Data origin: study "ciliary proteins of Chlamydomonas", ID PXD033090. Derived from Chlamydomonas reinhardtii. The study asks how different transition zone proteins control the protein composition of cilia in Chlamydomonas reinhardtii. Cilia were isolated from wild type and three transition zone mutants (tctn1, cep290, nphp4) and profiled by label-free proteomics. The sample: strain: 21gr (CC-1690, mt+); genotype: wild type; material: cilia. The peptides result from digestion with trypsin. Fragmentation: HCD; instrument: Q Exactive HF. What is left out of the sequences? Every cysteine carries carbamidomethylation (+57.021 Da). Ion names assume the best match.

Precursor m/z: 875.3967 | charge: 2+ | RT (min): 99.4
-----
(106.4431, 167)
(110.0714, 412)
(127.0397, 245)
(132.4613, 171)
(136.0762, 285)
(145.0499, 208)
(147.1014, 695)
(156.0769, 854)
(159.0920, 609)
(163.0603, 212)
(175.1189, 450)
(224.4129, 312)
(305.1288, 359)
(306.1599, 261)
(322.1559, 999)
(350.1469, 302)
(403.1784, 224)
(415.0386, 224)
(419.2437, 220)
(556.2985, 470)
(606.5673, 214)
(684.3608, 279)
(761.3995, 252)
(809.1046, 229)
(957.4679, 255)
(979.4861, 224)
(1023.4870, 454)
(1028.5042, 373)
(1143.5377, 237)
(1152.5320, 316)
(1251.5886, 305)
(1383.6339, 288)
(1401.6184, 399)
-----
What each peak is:
| m/z | ion |
|---|---|
| 175.1189 | y1 +R |
| 306.1599 | y2 +M |
| 419.2437 | y3 +L |
| 556.2985 | y4 +H |
| 684.3608 | y5 +Q |
| 957.4679 | y7 +CL |
| 1028.5042 | y8 +A |
| 1143.5377 | y9 +D |
| 350.1469 | b2 +WY |
| 1383.6339 | y11-17 |
| 322.1559 | a2 |
| 110.0714 | immonium H |
| 136.0762 | immonium Y |
| 159.0920 | immonium W |
Proposed sequence: WYEQDACLQHLMR (99%)
Mods: only the fixed ones; Elemental formula: C76H112N22O22S2; Precursor error: +1.5 ppm; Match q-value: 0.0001; Measured neutral mass: 1748.779 Da; Order not fixed by the main ion series: W1-Y2, E3-Q4, C7-L8